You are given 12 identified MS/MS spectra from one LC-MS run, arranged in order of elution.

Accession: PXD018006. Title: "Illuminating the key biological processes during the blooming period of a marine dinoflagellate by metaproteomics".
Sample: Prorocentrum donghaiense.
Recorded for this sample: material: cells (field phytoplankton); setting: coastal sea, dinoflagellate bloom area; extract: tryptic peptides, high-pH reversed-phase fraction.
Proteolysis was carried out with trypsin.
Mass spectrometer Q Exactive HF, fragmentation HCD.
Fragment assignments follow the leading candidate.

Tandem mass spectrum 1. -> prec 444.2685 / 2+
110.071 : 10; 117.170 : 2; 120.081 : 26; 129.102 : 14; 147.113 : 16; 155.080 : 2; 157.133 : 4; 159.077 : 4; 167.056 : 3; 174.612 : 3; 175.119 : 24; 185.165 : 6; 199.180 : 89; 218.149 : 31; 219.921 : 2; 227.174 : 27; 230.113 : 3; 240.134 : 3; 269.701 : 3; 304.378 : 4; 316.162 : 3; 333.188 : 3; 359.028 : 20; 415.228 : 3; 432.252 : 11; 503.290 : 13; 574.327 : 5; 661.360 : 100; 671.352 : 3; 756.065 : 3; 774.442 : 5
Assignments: 175.119 y1 | 333.188 y3 | 432.252 y4 | 503.290 y5 | 574.327 y6 | 661.360 y7 | 774.442 y8 | 227.174 b2 | 316.162 y3-NH3 | 415.228 y4-NH3 | 199.180 a2 | 159.077 int(SA) | 230.113 int(SAA)
Rank 1: IISAAVGTR (confident, 99%)
Backbone bonds with an ion: 7 of 8

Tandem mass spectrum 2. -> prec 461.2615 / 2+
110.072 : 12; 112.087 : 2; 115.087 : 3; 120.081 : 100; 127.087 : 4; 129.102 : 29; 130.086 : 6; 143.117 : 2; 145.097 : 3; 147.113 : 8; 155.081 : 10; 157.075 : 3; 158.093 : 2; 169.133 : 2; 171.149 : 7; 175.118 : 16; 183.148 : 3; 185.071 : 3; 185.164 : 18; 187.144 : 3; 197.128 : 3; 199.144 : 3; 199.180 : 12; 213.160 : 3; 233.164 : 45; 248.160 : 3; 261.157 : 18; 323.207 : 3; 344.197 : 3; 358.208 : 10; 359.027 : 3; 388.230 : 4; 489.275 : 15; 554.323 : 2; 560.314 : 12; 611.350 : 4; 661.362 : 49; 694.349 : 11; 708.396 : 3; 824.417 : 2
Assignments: 175.118 y1 | 388.230 y4 | 489.275 y5 | 560.314 y6 | 661.362 y7 | 261.157 b2 | 158.093 y1-NH3 | 344.197 b3-H2O | 233.164 a2 | 112.087 R-NH3 immonium | 120.081 F immonium
Rank 1: FLTATAAAR (fairly confident, 90%)
Backbone bonds with an ion: 5 of 8

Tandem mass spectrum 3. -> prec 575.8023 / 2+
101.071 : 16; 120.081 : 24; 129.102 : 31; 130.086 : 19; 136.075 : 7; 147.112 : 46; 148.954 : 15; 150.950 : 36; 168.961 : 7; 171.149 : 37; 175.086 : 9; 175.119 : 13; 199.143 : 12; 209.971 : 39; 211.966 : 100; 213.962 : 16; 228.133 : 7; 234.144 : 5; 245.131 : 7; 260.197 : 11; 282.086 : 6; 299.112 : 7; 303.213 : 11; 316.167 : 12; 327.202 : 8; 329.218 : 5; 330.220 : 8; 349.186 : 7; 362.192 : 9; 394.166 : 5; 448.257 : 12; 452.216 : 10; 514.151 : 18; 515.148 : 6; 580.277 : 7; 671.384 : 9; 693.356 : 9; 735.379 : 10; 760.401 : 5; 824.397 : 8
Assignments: 147.112 y1 | 234.144 y2 | 452.216 y4 | 580.277 y5 | 693.356 y6 | 824.397 y7 | 199.143 b2 | 327.202 b3 | 129.102 y1-H2O | 130.086 y1-NH3 | 760.401 y7-CH4SO | 171.149 a2 | 101.071 Q immonium
Rank 1: VVQMLQAM(ox)SK (confident, 99%)
Backbone bonds with an ion: 7 of 9

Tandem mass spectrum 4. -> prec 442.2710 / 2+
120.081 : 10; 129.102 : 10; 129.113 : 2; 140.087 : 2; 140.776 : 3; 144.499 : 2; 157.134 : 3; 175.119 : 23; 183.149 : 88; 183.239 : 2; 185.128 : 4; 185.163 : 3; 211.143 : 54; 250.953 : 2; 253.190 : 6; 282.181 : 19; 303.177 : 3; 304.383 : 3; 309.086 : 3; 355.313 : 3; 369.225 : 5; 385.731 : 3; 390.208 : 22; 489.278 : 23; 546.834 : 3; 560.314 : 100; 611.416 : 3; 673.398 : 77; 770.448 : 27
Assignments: 175.119 y1 | 303.177 y2 | 390.208 y3 | 489.278 y4 | 560.314 y5 | 673.398 y6 | 770.448 y7 | 385.731 y7++ | 211.143 b2 | 183.149 a2 | 157.134 int(LA-CO) | 185.128 int(LA) | 282.181 int(PLA) | 129.113 R immonium
Rank 1: IPLAVSQR (confident, 98%)
Backbone bonds with an ion: 7 of 7

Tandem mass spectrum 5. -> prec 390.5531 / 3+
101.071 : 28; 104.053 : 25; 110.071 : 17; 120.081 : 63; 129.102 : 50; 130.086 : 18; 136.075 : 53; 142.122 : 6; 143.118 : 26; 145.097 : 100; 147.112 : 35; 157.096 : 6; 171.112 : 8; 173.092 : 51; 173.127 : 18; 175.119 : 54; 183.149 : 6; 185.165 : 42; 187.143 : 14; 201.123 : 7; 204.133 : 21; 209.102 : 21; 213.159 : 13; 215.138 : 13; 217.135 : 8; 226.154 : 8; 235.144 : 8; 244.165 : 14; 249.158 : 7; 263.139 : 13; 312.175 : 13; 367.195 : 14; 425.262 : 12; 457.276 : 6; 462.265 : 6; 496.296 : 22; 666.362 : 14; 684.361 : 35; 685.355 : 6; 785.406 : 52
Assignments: 175.119 y1 | 312.175 y2 | 425.262 y3 | 496.296 y4 | 684.361 y6 | 785.406 y7 | 173.092 b2 | 145.097 a2 | 244.165 a3 | 143.118 int(AV-CO) | 171.112 int(AV) | 185.165 int(VL-CO) | 187.143 int(LT-CO) | 213.159 int(VL) | 215.138 int(LT) | 104.053 M immonium | 110.071 H immonium
Rank 1: TAVLTGMALHR (confident, 99%)
Backbone bonds with an ion: 7 of 10

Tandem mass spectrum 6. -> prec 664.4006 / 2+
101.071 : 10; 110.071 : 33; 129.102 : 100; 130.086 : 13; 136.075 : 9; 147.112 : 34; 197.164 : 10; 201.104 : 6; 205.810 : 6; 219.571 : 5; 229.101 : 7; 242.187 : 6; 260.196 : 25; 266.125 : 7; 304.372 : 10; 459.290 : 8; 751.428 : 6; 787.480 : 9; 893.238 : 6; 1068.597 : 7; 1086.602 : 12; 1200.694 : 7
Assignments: 147.112 y1 | 260.196 y2 | 459.290 y4 | 787.480 y7 | 1086.602 y10 | 242.187 b2 | 1068.597 b10 | 129.102 y1-H2O | 130.086 y1-NH3 | 101.071 Q immonium
Rank 1: KLGLENTIAQLK (fairly confident, 90%)
Backbone bonds with an ion: 5 of 11

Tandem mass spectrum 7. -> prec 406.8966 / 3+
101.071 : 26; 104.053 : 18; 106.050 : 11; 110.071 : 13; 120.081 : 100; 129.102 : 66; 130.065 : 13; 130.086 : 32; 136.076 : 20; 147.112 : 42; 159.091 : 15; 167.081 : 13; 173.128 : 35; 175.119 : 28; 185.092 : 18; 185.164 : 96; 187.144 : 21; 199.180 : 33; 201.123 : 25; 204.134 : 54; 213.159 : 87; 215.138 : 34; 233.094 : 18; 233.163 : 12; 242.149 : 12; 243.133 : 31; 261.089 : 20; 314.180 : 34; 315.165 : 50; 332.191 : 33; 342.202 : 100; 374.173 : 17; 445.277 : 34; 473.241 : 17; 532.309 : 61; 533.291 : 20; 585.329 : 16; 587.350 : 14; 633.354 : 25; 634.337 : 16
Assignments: 147.112 y1 | 204.134 y2 | 332.191 y3 | 445.277 y4 | 532.309 y5 | 633.354 y6 | 213.159 b2 | 342.202 b3 | 473.241 b4 | 129.102 y1-H2O | 130.086 y1-NH3 | 314.180 y3-H2O | 315.165 y3-NH3 | 185.164 a2 | 173.128 int(SL-CO) | 187.144 int(LT-CO) | 201.123 int(SL) | 215.138 int(LT) | 233.094 int(EM-CO) | 242.149 int(LQ) | 243.133 int(IE) | 261.089 int(EM) | 374.173 int(IEM) | 101.071 Q immonium | 104.053 M immonium
Rank 1: VIEMLTSLQGK (confident, 99%)
Backbone bonds with an ion: 9 of 10

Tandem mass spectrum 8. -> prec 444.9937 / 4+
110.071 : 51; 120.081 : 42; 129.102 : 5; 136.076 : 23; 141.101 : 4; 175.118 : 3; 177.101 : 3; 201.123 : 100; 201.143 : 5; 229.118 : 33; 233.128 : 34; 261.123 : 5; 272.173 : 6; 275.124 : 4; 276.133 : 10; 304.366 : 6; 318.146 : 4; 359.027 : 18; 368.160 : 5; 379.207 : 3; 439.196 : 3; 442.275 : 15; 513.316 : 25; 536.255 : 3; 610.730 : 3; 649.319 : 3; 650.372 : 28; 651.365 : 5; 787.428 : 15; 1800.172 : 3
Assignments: 175.118 y1 | 272.173 y2 | 442.275 y4 | 513.316 y5 | 650.372 y6 | 787.428 y7 | 229.118 b2 | 201.123 a2 | 233.128 int(PY-CO) | 261.123 int(PY) | 275.124 int(HH) | 276.133 int(GFA) | 318.146 int(PYG) | 368.160 int(YGF) | 379.207 int(HAGL) | 439.196 int(YGFA) | 110.071 H immonium | 120.081 F immonium | 136.076 Y immonium
Rank 1: DLLPYGFAIHHAGLPR (fairly confident, 90%)
Backbone bonds with an ion: 7 of 15

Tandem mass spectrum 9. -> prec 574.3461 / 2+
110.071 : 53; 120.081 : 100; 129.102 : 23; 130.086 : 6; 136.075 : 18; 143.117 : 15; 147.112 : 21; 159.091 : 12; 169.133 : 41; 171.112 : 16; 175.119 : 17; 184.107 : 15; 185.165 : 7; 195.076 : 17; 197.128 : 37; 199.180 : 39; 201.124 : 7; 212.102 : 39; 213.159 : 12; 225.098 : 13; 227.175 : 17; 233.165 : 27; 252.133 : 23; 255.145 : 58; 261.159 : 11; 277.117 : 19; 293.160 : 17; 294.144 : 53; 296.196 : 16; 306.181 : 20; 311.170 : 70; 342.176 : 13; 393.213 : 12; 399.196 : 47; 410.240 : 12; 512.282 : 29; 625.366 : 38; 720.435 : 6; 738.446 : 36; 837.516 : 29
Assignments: 255.145 y2 | 342.176 y3 | 399.196 y4 | 512.282 y5 | 625.366 y6 | 738.446 y7 | 837.516 y8 | 212.102 b2 | 311.170 b3 | 410.240 b4 | 720.435 y7-H2O | 195.076 b2-NH3 | 293.160 b3-H2O | 294.144 b3-NH3 | 393.213 b4-NH3 | 184.107 a2 | 143.117 int(IG-CO) | 169.133 int(PV-CO) | 171.112 int(IG) | 185.165 int(VL-CO) | 197.128 int(PV) | 199.180 int(LL-CO) | 213.159 int(VL) | 225.098 int(SH) | 227.175 int(LL) | 296.196 int(PVV) | 110.071 H immonium
Rank 1: NPVVLLIGSHV (confident, 99%)
Backbone bonds with an ion: 8 of 10

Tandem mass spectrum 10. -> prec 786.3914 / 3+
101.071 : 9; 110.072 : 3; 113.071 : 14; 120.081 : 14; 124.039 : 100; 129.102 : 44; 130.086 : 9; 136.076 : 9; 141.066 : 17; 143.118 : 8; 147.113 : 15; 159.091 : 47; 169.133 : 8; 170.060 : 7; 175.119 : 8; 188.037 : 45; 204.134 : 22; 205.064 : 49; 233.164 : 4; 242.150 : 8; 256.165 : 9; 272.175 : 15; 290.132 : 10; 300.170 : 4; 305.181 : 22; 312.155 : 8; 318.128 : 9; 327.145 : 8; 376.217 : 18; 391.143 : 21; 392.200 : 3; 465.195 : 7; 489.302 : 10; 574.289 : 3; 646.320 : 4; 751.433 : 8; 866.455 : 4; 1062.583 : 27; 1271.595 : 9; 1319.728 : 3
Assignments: 147.113 y1 | 204.134 y2 | 305.181 y3 | 376.217 y4 | 489.302 y5 | 751.433 y7 | 866.455 y8 | 1062.583 y10 | 1319.728 y12 | 205.064 b2 | 391.143 b3 | 129.102 y1-H2O | 130.086 y1-NH3 | 141.066 b2-CH4SO | 327.145 b3-CH4SO | 242.150 int(LQ) | 290.132 int(WM-CO) | 312.155 int(PVD) | 318.128 int(WM) | 392.200 int(MFL) | 465.195 int(WMF) | 574.289 int(PVDYV) | 101.071 Q immonium | 120.081 F immonium | 136.076 Y immonium | 159.091 W immonium
Rank 1: GM(ox)WMFLQQEKPVDYVLATGK (confident, 99%)
Backbone bonds with an ion: 11 of 19

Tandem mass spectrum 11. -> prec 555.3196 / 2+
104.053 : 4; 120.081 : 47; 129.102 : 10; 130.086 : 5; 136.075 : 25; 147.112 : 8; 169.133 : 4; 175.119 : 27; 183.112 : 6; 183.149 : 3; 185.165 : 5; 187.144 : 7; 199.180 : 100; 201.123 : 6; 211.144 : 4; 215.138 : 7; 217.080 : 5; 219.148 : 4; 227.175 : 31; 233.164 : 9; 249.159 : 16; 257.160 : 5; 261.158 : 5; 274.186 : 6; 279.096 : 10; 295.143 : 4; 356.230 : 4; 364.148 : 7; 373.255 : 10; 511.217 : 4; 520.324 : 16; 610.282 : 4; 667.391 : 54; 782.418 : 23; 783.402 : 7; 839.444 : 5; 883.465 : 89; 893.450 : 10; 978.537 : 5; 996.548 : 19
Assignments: 175.119 y1 | 274.186 y2 | 373.255 y3 | 520.324 y4 | 667.391 y5 | 782.418 y6 | 883.465 y7 | 996.548 y8 | 227.175 b2 | 257.160 y2-NH3 | 356.230 y3-NH3 | 978.537 y8-H2O | 199.180 a2 | 187.144 int(LT-CO) | 215.138 int(LT) | 217.080 int(TD) | 295.143 int(FF) | 364.148 int(TDF) | 511.217 int(TDFF) | 120.081 F immonium
Rank 1: ILTDFFVVR (confident, 99%)
Backbone bonds with an ion: 8 of 8

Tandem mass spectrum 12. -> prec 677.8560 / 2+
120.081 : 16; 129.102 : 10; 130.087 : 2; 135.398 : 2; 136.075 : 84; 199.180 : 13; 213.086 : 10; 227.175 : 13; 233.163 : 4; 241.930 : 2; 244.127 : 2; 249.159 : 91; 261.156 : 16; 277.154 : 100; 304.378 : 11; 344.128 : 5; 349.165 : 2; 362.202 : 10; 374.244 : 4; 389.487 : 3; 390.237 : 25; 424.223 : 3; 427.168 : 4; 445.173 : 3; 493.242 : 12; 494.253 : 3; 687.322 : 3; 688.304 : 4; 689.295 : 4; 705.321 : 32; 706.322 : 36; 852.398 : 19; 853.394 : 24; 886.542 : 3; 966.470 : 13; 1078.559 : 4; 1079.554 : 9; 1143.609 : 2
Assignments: 261.156 y2 | 362.202 y3 | 493.242 y4 | 705.321 y6 | 1078.559 y9 | 277.154 b2 | 390.237 b3 | 129.102 y1-H2O | 130.087 y1-NH3 | 244.127 y2-NH3 | 249.159 a2 | 199.180 int(LL-CO) | 213.086 int(PD) | 227.175 int(LL) | 344.128 int(PDM) | 374.244 int(LLF) | 445.173 int(PDMT) | 120.081 F immonium | 136.075 Y immonium
Rank 1: LYLLFPDMTNK (confident, 98%)
Backbone bonds with an ion: 6 of 10